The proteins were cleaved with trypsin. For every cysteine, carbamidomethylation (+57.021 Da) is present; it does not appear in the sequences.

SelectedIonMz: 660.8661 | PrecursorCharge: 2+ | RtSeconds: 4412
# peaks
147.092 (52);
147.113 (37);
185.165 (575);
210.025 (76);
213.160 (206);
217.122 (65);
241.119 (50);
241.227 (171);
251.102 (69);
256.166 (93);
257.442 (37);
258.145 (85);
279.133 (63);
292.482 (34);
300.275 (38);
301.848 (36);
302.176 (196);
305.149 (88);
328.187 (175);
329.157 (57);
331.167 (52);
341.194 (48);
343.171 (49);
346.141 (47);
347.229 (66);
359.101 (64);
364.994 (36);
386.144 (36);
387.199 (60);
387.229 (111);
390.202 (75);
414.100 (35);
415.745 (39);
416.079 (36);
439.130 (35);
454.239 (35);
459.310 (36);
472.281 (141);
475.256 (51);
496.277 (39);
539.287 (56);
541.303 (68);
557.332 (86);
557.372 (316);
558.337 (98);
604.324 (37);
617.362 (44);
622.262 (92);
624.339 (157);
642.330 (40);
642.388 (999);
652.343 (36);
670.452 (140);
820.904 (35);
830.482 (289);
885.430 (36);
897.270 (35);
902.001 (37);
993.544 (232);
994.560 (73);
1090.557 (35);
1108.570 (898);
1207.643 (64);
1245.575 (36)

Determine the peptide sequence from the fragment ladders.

Since the precursor at m/z 660.8661 has charge 2+, its neutral mass is 1319.718 Da.

The y-ion series, read from the C-terminus, with a start of 19.018 (water plus a proton):
y1 147.113: +128.095 = K
y3 347.229: +200.116 = a gap that fits L/I + S, or T + V (order open)
y5 557.372: +210.143 = a gap that fits L/I + P (order open)
y6 670.452: +113.080 = L/I
y7 830.482: +160.030 = C(+57.02)
y8 993.544: +163.062 = Y
y9 1108.570: +115.026 = D
y10 1207.643: +99.073 = V
Subtracting the last y ion from MH+: 113.08 = L/I

Reading the b ions from the N-terminus, with a proton (1.007) as the start:
b2 213.160: +212.153 = a gap that fits L/I + V (order open)
b3 328.187: +115.027 = D

Sequence with mass gaps: LVDYCL<gap 210.143><gap 200.116>K. L = Leu or Ile.

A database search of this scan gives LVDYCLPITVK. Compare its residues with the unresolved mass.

The gap of 210.143 is PI, calculated 210.137.
The gap of 200.116 is TV, calculated 200.116.
Calculated mass 1319.716 Da; observed 1319.718 Da.

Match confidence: 99%
Ion assignments: 147.113: y(1) | 185.165: a(2) | 213.160: b(2) | 328.187: b(3) | 347.229: y(3) | 415.745: y(7)²⁺ | 439.130: internal DYC | 557.372: y(5) | 604.324: y(10)²⁺ | 670.452: y(6) | 830.482: y(7) | 993.544: y(8) | 1090.557: y(9)-H2O | 1108.570: y(9) | 1207.643: y(10)